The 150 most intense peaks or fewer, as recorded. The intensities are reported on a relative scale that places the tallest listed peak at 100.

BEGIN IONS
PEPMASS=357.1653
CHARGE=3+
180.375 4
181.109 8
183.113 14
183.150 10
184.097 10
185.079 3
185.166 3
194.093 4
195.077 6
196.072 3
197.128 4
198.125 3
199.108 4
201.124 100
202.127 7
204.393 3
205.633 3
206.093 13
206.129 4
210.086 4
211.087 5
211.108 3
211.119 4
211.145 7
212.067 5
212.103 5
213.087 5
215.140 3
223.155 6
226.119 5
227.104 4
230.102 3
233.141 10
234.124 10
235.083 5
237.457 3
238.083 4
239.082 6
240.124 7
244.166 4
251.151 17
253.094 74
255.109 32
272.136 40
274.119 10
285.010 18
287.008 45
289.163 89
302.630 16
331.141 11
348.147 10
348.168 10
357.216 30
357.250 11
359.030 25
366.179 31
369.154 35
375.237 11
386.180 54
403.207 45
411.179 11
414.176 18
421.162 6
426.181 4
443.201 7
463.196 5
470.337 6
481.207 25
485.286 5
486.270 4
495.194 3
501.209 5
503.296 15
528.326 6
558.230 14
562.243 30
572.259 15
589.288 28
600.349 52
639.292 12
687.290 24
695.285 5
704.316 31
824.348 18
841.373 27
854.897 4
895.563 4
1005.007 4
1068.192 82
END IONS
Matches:
1) DIHDWNNR	99%
Modified residues: none | Formula: C45H64N16O15 | Calculated mass: 1068.4737 Da | Intensity explained: 46% | Source protein: Ribonucleoside-diphosphate reductase small chain 1 (RNR2, P09938) | Position in protein: 118-125 | Taxon: Saccharomyces cerevisiae | Measured neutral mass: 1068.474 Da | Stretches of unproven order: D1-I2, N7-R8
Fragment annotation: 201.124 [a2], 289.163 [y2], 253.094 [int. HD], 386.180 [y3-NH3], 403.207 [y3], 272.136 [y2-NH3], 366.179 [b3], 704.316 [y5], 589.288 [y4], 841.373 [y6], 481.207 [b4], 687.290 [y5-NH3], 824.348 [y6-NH3], 251.151 [int. IH], 572.259 [y4-NH3], 348.168 [b3-H2O], 202.127 [a2 M+1], 223.155 [int. IH-CO], 463.196 [b4-H2O], 211.108 [b2-H2O]

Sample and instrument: The sample material stems from Saccharomyces cerevisiae. Sample conditions: material: affinity pull-down eluate. Enzymatic digestion was performed using trypsin. Instrument used: Orbitrap Fusion Lumos. Fragments with a clear isotope pattern were recalculated as singly charged ions.